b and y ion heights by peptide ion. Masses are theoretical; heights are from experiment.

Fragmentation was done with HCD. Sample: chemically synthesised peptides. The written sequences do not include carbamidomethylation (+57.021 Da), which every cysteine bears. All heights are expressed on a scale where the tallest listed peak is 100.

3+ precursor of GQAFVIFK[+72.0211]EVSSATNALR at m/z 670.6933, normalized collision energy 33
175.119	14	y1
186.087	36	b2
257.124	24	b3
287.669	1	y5 2+
288.203	5	y2
359.240	5	y3
404.193	9	b4
473.283	12	y4
503.261	11	b5
574.331	29	y5
616.345	7	b6
624.333	2	y11 2+
645.368	24	y6
697.867	2	y12 2+
732.400	45	y7
763.414	4	b7
819.432	100	y8
918.500	38	y9
963.530	2	b8
1047.543	39	y10
1092.572	4	b9
1191.641	1	b10
1247.659	10	y11
1394.727	8	y12
1507.812	2	y13

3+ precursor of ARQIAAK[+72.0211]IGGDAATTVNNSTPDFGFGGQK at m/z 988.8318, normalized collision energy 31
147.113	12	y1
275.171	2	y2
297.156	1	y6 2+
332.193	9	y3
356.204	15	b3
389.214	44	y4
406.243	8	b7 2+
462.785	5	b8 2+
469.288	13	b4
491.296	19	b9 2+
519.806	1	b10 2+
527.254	6	y10 2+
536.283	20	y5
540.325	18	b5
577.320	7	b11 2+
593.304	28	y6
611.362	24	b6
612.838	29	b12 2+
648.357	11	b13 2+
698.881	5	b14 2+
740.373	24	y7
811.478	45	b7
835.394	7	y16 2+
855.400	22	y8
906.432	3	y18 2+
924.562	48	b8
952.452	100	y9
956.498	11	b19 2+
981.584	7	b9
1038.605	6	b10
1053.500	14	y10
1140.532	23	y11
1153.632	22	b11
1213.085	7	y24 2+
1224.670	12	b12
1254.575	12	y12
1295.707	22	b13
1368.618	34	y13
1396.754	4	b14
1409.691	5	b28 2+
1467.686	6	y14
1568.734	2	y15
1596.870	4	b16
1669.782	1	y16
1911.988	3	b19

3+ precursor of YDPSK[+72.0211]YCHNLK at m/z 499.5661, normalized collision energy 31
147.113	100	y1
256.153	11	y4 2+
260.197	16	y2
279.098	67	b2
493.700	15	b7 2+
511.299	24	y4
609.800	38	y9 2+
663.298	2	b5

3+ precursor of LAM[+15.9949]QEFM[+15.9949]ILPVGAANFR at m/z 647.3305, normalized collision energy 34
175.119	20	y1
332.164	4	b3
416.227	9	y8 2+
507.267	4	y4
589.265	9	b5
635.326	24	y6
734.394	10	y7
736.333	14	b6
831.447	100	y8
883.369	18	b7
944.531	9	y9
996.453	10	b8

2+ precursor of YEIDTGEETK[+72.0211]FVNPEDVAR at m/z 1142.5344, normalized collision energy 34
175.119	25	y1
246.156	12	y2
293.113	72	b2
345.224	43	y3
406.197	6	b3
460.251	18	y4
521.224	8	b4
589.294	6	y5
686.347	100	y6
800.390	89	y7
899.458	49	y8
1046.526	89	y9
1246.643	41	y10
1347.690	37	y11
1476.733	31	y12
1605.776	11	y13
1662.797	27	y14
1763.845	16	y15
1878.872	11	y16

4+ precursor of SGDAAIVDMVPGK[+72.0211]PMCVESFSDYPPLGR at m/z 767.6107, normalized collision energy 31
145.061	27	b2
175.119	36	y1
221.642	1	y4 2+
232.140	8	y2
260.088	40	b3
270.169	63	y5 2+
331.125	37	b4
345.224	2	y3
402.162	24	b5
442.277	65	y4
515.246	23	b6
526.264	2	y9 2+
539.330	100	y5
614.314	2	b7
634.301	6	y11 2+
657.324	1	b13 2+
702.393	28	y6
817.420	15	y7
904.452	24	y8
977.956	4	y16 2+
1051.521	12	y9
1138.553	2	y10
1267.595	8	y11

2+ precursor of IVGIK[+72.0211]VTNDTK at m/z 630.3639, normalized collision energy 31
147.113	34	y1
213.160	74	b2
248.160	27	y2
270.181	79	b3
363.187	10	y3
383.265	8	b4
439.235	18	y7 2+
477.230	25	y4
495.777	16	y8 2+
524.288	7	y9 2+
557.311	5	b10 2+
578.278	75	y5
583.381	5	b5
677.346	75	y6
682.450	1	b6
877.463	69	y7
990.547	14	y8
1047.568	100	y9
1113.615	1	b10
1146.636	18	y10

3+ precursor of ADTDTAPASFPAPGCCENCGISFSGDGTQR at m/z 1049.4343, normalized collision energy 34
175.119	65	y1
288.119	16	b3
303.178	12	y2
461.247	92	y4
575.231	28	b6
633.295	25	y6
720.327	37	y7
867.396	31	y8
954.428	100	y9
1001.396	89	y18 2+
1067.512	24	y10
1124.533	50	y11
1398.607	18	y13

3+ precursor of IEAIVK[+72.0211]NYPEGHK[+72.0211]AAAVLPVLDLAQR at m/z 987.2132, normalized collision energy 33
175.119	8	y1
243.134	55	b2
303.178	3	y2
314.171	77	b3
374.215	4	y3
427.255	14	b4
456.269	4	y8 2+
487.299	30	y4
512.811	1	y9 2+
526.324	3	b5
602.326	7	y5
715.410	11	y6
726.440	2	b6
812.422	1	b13 2+
814.478	6	y7
837.489	2	y15 2+
840.483	1	b7
847.941	1	b14 2+
865.999	2	y16 2+
911.531	100	y8
918.978	1	b16 2+
979.047	21	y18 2+
1003.546	3	b8
1024.615	38	y9
1060.579	8	y19 2+
1117.600	8	y20 2+
1123.683	22	y10
1194.720	24	y11
1217.658	13	y21 2+
1265.758	24	y12
1267.192	11	y22 2+
1336.795	28	y13
1359.253	2	y24 2+
1423.722	1	b12
1536.911	12	y14
1623.838	3	b13
1673.970	2	y15
1694.875	1	b14
1730.991	4	y16
1860.034	1	y17
1957.087	5	y18

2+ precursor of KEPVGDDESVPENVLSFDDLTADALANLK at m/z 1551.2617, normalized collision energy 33
147.113	14	y1
258.145	14	b2
260.197	14	y2
355.198	9	b3
374.240	19	y3
445.277	37	y4
454.266	15	b4
558.361	21	y5
626.314	20	b6
629.398	53	y6
741.341	21	b7
744.425	18	y7
815.462	19	y8
870.384	14	b8
916.510	24	y9
957.416	16	b9
1029.594	12	y10
1056.484	100	b10
1144.621	14	y11
1259.648	11	y12
1493.748	24	y14
1606.832	16	y15
1608.775	10	b15